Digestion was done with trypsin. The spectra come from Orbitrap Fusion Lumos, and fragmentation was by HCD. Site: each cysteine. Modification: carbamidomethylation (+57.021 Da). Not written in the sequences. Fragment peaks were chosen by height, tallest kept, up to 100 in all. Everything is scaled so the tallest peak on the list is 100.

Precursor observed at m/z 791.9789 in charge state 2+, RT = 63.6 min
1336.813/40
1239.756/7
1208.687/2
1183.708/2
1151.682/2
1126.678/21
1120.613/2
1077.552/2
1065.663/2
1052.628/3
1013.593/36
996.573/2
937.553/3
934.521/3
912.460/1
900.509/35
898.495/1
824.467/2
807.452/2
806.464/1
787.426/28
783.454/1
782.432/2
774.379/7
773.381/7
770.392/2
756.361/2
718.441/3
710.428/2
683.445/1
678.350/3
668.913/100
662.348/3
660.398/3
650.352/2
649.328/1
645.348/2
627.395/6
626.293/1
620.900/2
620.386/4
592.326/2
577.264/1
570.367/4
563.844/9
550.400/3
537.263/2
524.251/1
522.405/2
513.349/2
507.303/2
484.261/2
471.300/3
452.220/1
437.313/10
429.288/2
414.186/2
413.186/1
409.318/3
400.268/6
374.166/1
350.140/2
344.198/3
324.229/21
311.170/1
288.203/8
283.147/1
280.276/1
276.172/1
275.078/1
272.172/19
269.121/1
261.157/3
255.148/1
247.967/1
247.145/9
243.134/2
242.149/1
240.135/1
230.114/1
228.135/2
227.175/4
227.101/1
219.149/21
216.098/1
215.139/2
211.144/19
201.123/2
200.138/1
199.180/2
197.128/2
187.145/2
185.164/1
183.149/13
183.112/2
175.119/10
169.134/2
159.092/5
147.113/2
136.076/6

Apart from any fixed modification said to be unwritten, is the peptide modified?
No modification to report.

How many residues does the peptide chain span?
Residue count: 13.

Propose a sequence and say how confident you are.
* FVPLLLLCNIKPR	0.99

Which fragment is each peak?
y(11)^2: 668.913
y(11): 1336.813
y(8): 1013.593
y(7): 900.509
y(6): 787.426
y(9): 1126.678
a(2): 219.149
int. PLL: 324.229
int. PL: 211.144
y(2): 272.172
int. PL-CO: 183.149
y(1): 175.119
int. PLLL: 437.313
b(2): 247.145
y(9)^2: 563.844
y(10): 1239.756
y(3): 400.268
y(5): 627.395
y(10)^2: 620.386
int. LL: 227.175
b(5): 570.367
int. PLLLL: 550.400
y(12)^2: 718.441
y(11)-NH3^2: 660.398
b(3): 344.198
y(8)-NH3: 996.573
int. VP: 197.128
int. NI: 228.135
y(8)^2: 507.303
int. LL-CO: 199.180
y(6)-NH3: 770.392
y(4): 513.349
int. PLLLLC: 710.428
int. VP-CO: 169.134
int. NI-CO: 200.138
b(6): 683.445
y(2)-NH3: 255.148